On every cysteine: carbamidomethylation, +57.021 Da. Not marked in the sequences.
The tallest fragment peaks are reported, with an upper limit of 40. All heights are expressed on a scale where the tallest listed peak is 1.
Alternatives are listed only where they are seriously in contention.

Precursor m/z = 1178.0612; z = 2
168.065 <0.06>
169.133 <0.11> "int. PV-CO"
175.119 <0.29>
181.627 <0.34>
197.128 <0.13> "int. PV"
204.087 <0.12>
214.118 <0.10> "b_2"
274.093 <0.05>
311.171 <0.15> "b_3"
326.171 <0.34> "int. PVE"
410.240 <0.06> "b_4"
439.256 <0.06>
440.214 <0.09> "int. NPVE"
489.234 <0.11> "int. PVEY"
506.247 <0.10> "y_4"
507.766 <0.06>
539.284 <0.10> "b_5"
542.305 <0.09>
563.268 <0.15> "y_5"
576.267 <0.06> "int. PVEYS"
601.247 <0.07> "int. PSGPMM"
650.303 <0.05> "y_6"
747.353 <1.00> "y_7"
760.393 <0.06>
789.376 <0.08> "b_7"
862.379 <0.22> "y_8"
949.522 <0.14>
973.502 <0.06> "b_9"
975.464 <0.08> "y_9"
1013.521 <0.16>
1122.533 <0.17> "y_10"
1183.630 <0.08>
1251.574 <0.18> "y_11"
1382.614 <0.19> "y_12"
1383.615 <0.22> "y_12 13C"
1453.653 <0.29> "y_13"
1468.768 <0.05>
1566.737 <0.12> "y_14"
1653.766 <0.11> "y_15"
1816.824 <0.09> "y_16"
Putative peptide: VNPVEYSIAMEFLDPSGPMMK
How sure: very high, 99%
Runners-up: nothing close
Modified residues: none
Formula: C105H163N23O32S3
Theoretical neutral mass: 2354.0997 Da
Bonds covered: 16 of 20

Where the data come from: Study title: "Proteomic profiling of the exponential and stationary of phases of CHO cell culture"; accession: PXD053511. Derived from Cricetulus griseus. Conditions of this sample: strain: CHO-K1GS (non-antibody producing); material: cell pellet; medium: CD FortiCHO with 4 mM L-glutamine; treatment: cycloheximide before harvest; dose: 100 µg/ml for 5 min; time: 96 h (exponential phase). Digestion was done with trypsin. Peptides were fragmented with HCD and the spectra were recorded on Orbitrap Eclipse.